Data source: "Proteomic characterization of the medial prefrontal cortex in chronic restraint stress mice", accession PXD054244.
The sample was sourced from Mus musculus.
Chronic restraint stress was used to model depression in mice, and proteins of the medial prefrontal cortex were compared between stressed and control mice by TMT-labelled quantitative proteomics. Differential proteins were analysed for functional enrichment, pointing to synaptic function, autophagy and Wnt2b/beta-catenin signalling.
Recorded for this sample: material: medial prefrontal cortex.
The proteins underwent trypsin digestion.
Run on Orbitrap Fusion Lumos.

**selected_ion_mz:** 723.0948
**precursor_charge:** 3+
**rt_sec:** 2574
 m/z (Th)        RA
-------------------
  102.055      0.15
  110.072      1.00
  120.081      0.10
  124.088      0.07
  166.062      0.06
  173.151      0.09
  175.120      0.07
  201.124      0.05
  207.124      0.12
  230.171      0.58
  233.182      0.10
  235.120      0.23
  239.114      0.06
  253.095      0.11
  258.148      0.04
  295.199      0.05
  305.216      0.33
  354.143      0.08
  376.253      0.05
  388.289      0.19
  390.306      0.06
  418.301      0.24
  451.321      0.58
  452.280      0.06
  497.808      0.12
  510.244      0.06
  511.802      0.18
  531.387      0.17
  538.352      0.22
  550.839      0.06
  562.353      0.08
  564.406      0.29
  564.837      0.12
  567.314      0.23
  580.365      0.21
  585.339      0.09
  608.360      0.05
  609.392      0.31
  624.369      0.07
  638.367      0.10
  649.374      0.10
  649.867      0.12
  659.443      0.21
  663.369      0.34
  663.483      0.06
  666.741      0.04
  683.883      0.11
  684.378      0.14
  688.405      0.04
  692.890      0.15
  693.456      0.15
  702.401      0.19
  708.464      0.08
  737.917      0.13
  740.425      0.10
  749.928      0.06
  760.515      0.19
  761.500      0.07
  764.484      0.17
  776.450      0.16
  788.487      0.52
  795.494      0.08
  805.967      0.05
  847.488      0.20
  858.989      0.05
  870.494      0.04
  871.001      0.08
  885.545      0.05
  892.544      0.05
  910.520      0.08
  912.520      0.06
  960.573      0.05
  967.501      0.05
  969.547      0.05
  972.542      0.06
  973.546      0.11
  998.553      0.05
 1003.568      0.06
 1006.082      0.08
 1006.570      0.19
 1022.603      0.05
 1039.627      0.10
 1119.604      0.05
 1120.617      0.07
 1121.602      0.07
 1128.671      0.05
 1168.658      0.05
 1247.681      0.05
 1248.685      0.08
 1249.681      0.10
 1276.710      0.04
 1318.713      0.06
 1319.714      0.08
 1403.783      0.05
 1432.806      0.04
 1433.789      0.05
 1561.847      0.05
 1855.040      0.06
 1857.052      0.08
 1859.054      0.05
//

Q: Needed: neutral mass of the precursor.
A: M = (m/z − 1.00728) × 3 = 2166.263 Da.

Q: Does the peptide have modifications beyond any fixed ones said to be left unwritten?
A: Yes, this peptide carries a TMTpro tag on the N-terminus, a TMTpro tag on K3 and a TMTpro tag on K10.

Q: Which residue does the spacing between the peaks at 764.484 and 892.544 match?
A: That is a gap of 128.060, so it matches glutamine (Q) (residue mass 128.059).

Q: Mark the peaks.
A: 102.06 is immonium E; 120.08 is immonium F; 305.22 is intact tag; 451.32 is y1; 452.28 is b1; 511.80 is y6-NH3^2+; 562.35 is y2-H2O; 564.84 is b4^2+; 567.31 is b2; 580.37 is y2; 638.37 is b5^2+; 693.46 is y3; 702.40 is b6^2+; 737.92 is b7^2+; 764.48 is y4; 858.99 is b9^2+; 892.54 is y5; 1022.60 is y6-NH3; 1039.63 is y6; 1128.67 is b4; 1168.66 is y7; 1403.78 is b6

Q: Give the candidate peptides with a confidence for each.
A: {"[+304.2071]-FDK[+304.2071]EFQALEK[+304.2071]": "99%"}
Looks chimeric with: [+304.2071]-ILQEPHFQSLLETHDSVASK[+304.2071]/4 at m/z 722.65, with 531.39 is b2; 538.35 is y2; 609.39 is y3; 659.44 is b3; 708.46 is y4; 788.49 is b4; 795.49 is y5; 885.55 is b5; 910.52 is y6